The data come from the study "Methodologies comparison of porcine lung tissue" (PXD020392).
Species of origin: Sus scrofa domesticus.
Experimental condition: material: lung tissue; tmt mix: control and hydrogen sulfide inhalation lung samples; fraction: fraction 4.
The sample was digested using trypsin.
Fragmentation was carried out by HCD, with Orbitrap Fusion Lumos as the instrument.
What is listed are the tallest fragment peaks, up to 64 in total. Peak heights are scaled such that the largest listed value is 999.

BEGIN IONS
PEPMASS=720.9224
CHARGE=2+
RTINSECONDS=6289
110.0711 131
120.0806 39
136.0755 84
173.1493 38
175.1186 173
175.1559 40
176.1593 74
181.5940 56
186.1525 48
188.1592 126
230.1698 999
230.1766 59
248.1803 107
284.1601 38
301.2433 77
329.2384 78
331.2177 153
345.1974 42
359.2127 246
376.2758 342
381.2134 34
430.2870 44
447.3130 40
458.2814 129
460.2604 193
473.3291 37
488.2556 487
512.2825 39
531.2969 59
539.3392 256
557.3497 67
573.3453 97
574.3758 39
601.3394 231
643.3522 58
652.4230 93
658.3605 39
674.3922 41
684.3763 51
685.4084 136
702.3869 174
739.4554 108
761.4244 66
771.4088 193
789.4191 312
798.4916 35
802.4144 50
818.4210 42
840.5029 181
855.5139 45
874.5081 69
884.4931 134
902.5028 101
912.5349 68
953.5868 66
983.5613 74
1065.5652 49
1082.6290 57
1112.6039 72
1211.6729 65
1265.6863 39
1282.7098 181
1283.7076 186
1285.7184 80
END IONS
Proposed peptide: (tmt)-VEVQIGGPGSLR (confidence 0.98)
Calculated mass: 1439.8299 Da | Mass error: +0.2 ppm | Share of listed intensity explained: 33% | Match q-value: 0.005 | Precursor neutral mass: 1439.830 Da | Order not shown by the fragments: P8-L11
Fragment annotation: 175.12 -> y1, 643.35 -> y7, 884.49 -> y9, 983.56 -> y10, 1112.60 -> y11, 329.24 -> b1, 458.28 -> b2, 557.35 -> b3, 685.41 -> b4, 798.49 -> b5, 855.51 -> b6, 912.53 -> b7, 512.28 -> y5-NH3, 539.34 -> b3-H2O, 301.24 -> a1, 430.29 -> a2, 230.17 -> cleaved tag
Likely also present: (tmt)-EEITSIYK(tmt)/2 at m/z 720.92, with 376.28 -> y1, 488.26 -> b2, 601.34 -> b3, 652.42 -> y3, 702.39 -> b4, 739.46 -> y4, 789.42 -> b5, 840.50 -> y5, 902.50 -> b6, 953.59 -> y6, 1065.57 -> b7, 1082.63 -> y7